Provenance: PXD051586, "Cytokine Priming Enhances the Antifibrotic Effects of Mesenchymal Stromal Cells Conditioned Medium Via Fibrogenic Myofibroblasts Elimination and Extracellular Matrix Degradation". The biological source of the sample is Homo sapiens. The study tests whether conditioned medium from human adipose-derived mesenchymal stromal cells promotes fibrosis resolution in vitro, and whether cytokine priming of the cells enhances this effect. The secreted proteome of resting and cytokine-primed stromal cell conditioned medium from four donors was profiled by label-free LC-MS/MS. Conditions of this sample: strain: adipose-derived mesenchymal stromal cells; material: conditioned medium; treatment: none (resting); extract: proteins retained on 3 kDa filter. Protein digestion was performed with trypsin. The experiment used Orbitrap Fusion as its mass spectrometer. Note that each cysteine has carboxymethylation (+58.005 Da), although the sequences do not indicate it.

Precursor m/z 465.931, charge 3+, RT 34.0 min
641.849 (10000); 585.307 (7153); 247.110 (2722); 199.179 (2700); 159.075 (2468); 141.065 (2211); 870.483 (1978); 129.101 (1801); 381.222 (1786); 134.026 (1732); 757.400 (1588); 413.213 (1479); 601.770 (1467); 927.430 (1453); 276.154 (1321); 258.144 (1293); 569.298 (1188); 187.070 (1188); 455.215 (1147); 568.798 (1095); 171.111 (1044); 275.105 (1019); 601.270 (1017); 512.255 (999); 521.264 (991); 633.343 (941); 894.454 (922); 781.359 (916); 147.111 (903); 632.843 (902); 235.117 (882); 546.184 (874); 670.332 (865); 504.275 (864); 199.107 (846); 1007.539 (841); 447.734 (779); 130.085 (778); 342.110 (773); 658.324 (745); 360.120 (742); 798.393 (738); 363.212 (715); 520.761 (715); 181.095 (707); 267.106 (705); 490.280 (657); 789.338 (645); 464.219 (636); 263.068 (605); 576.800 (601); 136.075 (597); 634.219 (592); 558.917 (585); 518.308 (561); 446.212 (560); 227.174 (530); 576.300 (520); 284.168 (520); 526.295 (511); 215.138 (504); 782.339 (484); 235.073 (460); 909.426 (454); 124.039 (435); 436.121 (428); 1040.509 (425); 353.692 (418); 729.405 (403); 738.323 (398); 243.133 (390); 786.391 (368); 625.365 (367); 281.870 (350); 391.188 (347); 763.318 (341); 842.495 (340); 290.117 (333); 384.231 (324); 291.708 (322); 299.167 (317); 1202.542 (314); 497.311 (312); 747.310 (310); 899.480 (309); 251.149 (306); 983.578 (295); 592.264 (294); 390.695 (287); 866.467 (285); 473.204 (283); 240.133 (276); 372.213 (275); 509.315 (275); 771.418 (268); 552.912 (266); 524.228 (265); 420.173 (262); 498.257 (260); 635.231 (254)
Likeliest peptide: ILNRLCVLHEK (confidence 99%)
Elemental formula: C61H106N18O17S
Calculated monoisotopic mass: 1394.7704 Da
Intensity explained: 39%
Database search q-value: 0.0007
Protein's organism: Bos taurus
Cleavage: one end was not made by the enzyme
Stretches of unproven order: N3-R4
Identified fragments:
- y1-H2O, 129.101
- y1-NH3, 130.085
- y1, 147.111
- a2, 199.179
- b2, 227.174
- y2-H2O, 258.144
- y2, 276.154
- y3, 413.213
- b4, 497.311
- y4, 526.295
- y9-H2O^2, 576.300
- y9-NH3^2, 576.800
- y9^2, 585.307
- y5, 625.365
- y10-H2O^2, 632.843
- y10-NH3^2, 633.343
- y10^2, 641.849
- b6, 771.418
- y6, 786.391
- a7, 842.495
- b7, 870.483
- b8, 983.578